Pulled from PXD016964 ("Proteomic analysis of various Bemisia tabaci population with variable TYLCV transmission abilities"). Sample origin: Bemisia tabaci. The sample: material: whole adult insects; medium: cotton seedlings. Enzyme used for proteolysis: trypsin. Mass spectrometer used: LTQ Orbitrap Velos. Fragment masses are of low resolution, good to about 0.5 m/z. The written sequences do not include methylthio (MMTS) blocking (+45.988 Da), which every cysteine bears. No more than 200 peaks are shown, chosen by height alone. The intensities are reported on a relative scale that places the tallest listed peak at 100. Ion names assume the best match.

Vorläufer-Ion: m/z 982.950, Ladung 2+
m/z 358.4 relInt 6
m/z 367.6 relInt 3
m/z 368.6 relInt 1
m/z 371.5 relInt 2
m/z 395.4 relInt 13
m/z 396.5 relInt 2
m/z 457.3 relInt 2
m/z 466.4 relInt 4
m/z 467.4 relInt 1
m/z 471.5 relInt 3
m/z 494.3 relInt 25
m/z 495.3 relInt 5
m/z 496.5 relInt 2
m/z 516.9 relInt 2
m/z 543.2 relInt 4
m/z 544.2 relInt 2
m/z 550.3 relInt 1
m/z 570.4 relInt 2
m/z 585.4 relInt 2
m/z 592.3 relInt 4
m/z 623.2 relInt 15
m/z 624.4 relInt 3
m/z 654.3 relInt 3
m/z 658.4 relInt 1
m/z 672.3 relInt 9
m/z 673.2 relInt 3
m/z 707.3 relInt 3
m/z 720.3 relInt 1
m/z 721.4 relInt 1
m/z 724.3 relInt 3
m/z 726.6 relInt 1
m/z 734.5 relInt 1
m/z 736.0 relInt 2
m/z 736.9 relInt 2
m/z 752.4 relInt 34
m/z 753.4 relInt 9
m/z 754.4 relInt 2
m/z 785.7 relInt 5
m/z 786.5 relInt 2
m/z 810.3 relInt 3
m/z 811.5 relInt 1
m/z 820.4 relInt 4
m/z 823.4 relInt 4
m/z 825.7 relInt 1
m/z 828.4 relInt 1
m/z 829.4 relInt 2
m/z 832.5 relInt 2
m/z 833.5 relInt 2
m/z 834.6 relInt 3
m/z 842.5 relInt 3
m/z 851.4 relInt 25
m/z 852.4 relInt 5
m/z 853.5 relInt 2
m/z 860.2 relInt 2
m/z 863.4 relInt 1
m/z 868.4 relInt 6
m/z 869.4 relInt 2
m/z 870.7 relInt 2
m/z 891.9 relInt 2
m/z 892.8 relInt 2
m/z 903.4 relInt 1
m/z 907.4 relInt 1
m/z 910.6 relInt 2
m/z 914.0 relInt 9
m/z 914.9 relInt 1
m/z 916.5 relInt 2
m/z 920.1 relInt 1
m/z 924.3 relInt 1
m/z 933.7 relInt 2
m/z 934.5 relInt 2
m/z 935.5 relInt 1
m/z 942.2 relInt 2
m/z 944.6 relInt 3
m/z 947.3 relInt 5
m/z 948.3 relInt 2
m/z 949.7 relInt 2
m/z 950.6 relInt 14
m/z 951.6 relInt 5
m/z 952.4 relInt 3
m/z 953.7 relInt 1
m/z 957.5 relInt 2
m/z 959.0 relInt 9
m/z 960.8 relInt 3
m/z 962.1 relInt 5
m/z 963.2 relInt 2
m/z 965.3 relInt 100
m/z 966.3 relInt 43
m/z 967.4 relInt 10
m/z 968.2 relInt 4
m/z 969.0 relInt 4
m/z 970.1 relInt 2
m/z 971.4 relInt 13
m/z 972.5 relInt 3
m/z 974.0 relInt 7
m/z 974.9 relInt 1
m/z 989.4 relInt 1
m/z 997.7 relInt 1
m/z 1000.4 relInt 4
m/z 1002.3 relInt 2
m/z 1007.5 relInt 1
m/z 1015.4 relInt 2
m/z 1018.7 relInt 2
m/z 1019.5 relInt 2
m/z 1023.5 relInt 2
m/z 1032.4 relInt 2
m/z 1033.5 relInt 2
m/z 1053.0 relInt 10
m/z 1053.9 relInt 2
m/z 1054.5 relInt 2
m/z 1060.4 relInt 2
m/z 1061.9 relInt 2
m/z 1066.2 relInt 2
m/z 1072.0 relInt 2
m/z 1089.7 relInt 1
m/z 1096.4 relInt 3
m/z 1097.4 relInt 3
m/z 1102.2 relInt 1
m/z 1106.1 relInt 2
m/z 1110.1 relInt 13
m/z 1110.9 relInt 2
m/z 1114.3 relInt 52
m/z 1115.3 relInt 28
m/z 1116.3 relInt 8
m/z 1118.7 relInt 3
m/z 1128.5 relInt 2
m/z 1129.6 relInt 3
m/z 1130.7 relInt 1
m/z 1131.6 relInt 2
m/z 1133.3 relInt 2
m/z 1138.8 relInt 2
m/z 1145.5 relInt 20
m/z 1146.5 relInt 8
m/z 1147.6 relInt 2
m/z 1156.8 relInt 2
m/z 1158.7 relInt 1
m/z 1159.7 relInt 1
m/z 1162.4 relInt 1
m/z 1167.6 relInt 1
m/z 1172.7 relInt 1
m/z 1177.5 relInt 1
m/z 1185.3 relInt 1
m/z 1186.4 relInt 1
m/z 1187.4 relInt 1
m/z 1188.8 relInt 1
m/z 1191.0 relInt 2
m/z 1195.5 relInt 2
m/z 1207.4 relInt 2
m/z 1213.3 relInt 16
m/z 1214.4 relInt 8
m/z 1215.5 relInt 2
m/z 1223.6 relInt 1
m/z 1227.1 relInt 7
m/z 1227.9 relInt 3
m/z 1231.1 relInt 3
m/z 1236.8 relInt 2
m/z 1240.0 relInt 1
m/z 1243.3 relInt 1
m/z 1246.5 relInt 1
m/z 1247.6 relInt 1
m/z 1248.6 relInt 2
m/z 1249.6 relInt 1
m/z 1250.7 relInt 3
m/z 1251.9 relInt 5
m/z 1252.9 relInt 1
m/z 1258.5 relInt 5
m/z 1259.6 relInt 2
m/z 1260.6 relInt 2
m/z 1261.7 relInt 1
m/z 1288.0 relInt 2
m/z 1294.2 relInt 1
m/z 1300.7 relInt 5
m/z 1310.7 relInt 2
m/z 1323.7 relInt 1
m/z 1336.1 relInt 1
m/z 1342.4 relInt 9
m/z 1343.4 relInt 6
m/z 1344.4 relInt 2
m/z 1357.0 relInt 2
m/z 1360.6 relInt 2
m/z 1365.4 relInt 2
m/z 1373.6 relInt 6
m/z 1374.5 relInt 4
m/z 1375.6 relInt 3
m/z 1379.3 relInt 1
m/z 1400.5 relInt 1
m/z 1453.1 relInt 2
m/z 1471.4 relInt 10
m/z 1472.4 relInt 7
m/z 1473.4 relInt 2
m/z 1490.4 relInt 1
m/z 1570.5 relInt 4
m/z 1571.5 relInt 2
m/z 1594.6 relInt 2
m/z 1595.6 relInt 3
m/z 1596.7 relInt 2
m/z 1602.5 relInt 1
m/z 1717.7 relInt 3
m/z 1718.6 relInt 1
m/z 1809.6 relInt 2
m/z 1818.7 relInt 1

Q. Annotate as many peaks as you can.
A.
* 965.3 = y8
* 1114.3 = y9
* 966.3 = y8 iso1
* 752.4 = b7
* 1115.3 = y9 iso1
* 494.3 = b5
* 851.4 = b8
* 1213.3 = y10
* 623.2 = b6
* 395.4 = b4
* 1471.4 = y12
* 672.3 = y5
* 1342.4 = y11
* 753.4 = b7 iso1
* 1214.4 = y10 iso1
* 1472.4 = y12 iso1
* 868.4 = y7
* 1343.4 = y11 iso1
* 495.3 = b5 iso1
* 947.3 = y8-H2O
* 852.4 = b8 iso1
* 543.2 = y4
* 1570.5 = y13
* 1000.4 = b9
* 724.3 = a7
* 624.4 = b6 iso1
* 1097.4 = b10
* 1096.4 = y9-H2O
* 673.2 = y5 iso1
* 1571.5 = y13 iso1
* 396.5 = b4 iso1
* 869.4 = y7 iso1
* 948.3 = y8-H2O iso1

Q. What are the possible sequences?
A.
1. [-17.0265]-QAVIVEEVCPPVESYHH (almost certain)